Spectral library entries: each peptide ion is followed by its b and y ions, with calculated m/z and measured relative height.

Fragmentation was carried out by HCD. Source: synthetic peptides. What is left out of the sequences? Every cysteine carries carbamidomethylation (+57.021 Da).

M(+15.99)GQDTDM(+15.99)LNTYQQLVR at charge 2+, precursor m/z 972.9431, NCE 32
175.119 36 y1
205.064 11 b2
274.187 22 y2
333.123 25 b3
387.271 22 y3
448.150 16 b4
515.330 33 y4
549.197 5 b5
643.389 42 y5
664.224 6 b6
806.452 45 y6
811.260 4 b7
907.500 61 y7
924.344 2 b8
1021.543 100 y8
1134.627 54 y9
1281.662 15 y10
1396.689 15 y11
1497.737 15 y12
1612.764 16 y13

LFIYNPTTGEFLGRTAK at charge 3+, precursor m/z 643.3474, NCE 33
147.113 7 y1
218.150 2 y2
261.160 73 b2
319.198 3 y3
374.244 7 b3
489.772 2 y9^2
532.320 17 y5
540.296 8 y10^2
590.820 9 y11^2
639.346 100 y12^2
645.404 10 y6
696.367 41 y13^2
777.899 33 y14^2
792.473 16 y7
834.441 21 y15^2
907.975 6 y16^2
921.515 6 y8
978.537 23 y9
1079.584 22 y10
1180.632 8 y11
1277.685 32 y12
1391.728 5 y13

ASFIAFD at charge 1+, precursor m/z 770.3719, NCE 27
281.113 17 y2
306.145 63 b3
352.150 12 y3
419.229 75 b4
465.234 14 y4
490.266 100 b5
612.303 9 y5
637.334 36 b6

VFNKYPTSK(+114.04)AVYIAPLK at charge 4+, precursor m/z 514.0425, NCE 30
147.113 27 y1
179.128 6 y3^2
247.144 28 b2
260.197 10 y2
271.189 4 y5^2
326.676 1 b5^2
352.721 4 y6^2
357.250 100 y3
361.187 7 b3
375.203 1 b6^2
428.287 82 y4
489.282 12 b4
541.371 47 y5
558.842 2 y9^2
602.358 5 y10^2
625.830 9 b10^2
652.031 4 y16^3
652.345 27 b5
675.364 5 b11^2
701.409 21 y12^2
704.434 64 y6
756.896 4 b12^2
782.940 8 y13^2
803.503 21 y7
846.988 4 y14^2
850.446 3 b7
874.540 17 y8
937.478 3 b8

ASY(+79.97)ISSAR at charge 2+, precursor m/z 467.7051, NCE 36
159.076 14 b2
175.119 32 y1
246.156 9 y2
333.188 19 y3
402.106 11 b3
420.220 100 y4
432.187 4 y7^2
533.304 86 y5
776.334 42 y6
863.366 13 y7

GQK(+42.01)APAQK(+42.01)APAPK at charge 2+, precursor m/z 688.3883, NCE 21
186.087 4 b2
244.166 7 y2
356.193 39 b3
412.255 14 y4
427.230 56 b4
475.277 4 y9^2
483.293 6 y5
510.795 1 y10^2
595.320 2 b6
595.848 28 y11^2
653.398 4 y6
723.378 2 b7
781.457 3 y7
852.494 2 y8
893.484 4 b8
949.547 100 y9
964.521 9 b9
1020.584 30 y10
1132.611 6 b11
1190.689 6 y11

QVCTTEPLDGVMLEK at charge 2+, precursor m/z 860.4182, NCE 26
147.113 5 y1
228.134 15 b2
276.155 6 y2
388.165 9 b3
389.239 8 y3
489.213 2 b4
520.280 12 y4
676.370 16 y6
719.303 6 b6
746.855 7 y13^2
791.397 7 y7
904.481 2 y8
1001.534 100 y9
1130.576 24 y10
1231.624 20 y11
1332.672 17 y12
1492.702 20 y13

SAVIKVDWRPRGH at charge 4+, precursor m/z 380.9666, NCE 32
159.076 14 b2
258.145 2 b3
311.680 6 y5^2
369.199 3 y3
384.212 10 y9^3
404.720 79 y6^2
421.907 8 y10^3
454.930 4 y11^3
462.233 17 y7^2
466.252 2 y4
478.609 4 y12^3
511.768 53 y8^2
575.815 100 y9^2
576.830 17 b10^2
622.353 2 y5
632.357 30 y10^2
808.432 2 y6

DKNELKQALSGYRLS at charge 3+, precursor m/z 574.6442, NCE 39
106.050 9 y1
219.134 4 y2
244.129 12 b2
358.172 5 b3
375.235 5 y3
428.730 2 b7^2
487.215 9 b4
538.298 7 y4
561.817 3 y10^2
595.320 40 y5
600.299 8 b5
682.352 100 y6
728.394 3 b6
739.902 2 y13^2
795.436 36 y7
866.473 39 y8
927.489 3 b8
994.532 19 y9
1122.627 5 y10

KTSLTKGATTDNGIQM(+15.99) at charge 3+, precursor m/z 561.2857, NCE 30
166.053 100 y1
230.150 5 b2
294.112 35 y2
407.196 1 y3
430.266 6 b4
531.314 6 b5
552.798 6 b11^2
609.820 5 b12^2
638.331 54 b13^2
659.409 4 b6
694.873 33 b14^2
758.902 20 b15^2
787.467 3 b8
888.515 1 b9
1104.589 1 b11
1275.654 4 b13
1388.738 1 b14

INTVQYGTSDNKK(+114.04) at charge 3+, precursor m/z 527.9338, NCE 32
131.081 11 y1^2
228.134 72 b2
261.156 34 y1
329.182 54 b3
389.251 32 y2
403.704 10 y6^2
428.250 15 b4
503.294 56 y3
556.309 24 b5
618.321 49 y4
705.353 100 y5
806.400 59 y6
863.422 66 y7
1026.485 50 y8
1154.544 11 y9

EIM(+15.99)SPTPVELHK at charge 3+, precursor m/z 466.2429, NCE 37
147.113 22 y1
199.132 1 y3^2
243.134 8 b2
284.172 86 y2
361.713 37 y6^2
390.169 12 b3
397.256 35 y3
412.237 3 y7^2
460.764 3 y8^2
477.201 7 b4
504.280 1 y9^2
526.298 52 y4
574.254 1 b5
625.367 40 y5
675.302 1 b6
722.420 100 y6
823.467 9 y7
920.520 8 y8
1007.552 1 y9

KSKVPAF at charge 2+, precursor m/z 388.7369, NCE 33
166.086 77 y1
216.134 18 b2
237.123 26 y2
270.679 7 b5^2
306.197 8 b6^2
334.176 100 y3
344.229 10 b3
433.245 9 y4
443.298 17 b4
611.388 7 b6
648.372 14 y6

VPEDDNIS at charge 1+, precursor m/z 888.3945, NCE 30
197.128 26 b2
326.171 28 b3
441.198 27 b4
556.225 35 b5
670.268 100 b6
783.352 80 b7
789.326 60 y7